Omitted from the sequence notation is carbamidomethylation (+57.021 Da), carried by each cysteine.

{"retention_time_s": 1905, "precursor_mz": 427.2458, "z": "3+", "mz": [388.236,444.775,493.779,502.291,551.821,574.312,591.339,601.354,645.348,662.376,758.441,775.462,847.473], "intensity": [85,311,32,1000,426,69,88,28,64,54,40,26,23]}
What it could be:
1. LYDLKGSTRAR 90%
Elemental formula: C55H94N18O17
Theoretical neutral mass: 1278.7044 Da
Explained intensity: 67%
Precursor neutral mass: 1278.716 Da
Peaks accounted for: 775.46 y(7); 388.24 y(7)^2; 444.78 y(8)^2; 502.29 y(9)^2; 758.44 y(7)-NH3; 493.78 y(9)-NH3^2

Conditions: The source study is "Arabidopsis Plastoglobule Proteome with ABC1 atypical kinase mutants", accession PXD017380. In terms of species, the sample is from Arabidopsis thaliana. The sample: strain: Col-0; time: 2.5 weeks growth; medium: soil, 16 hour photoperiod. The enzyme used for digestion was trypsin. Analysis was carried out on Q Exactive.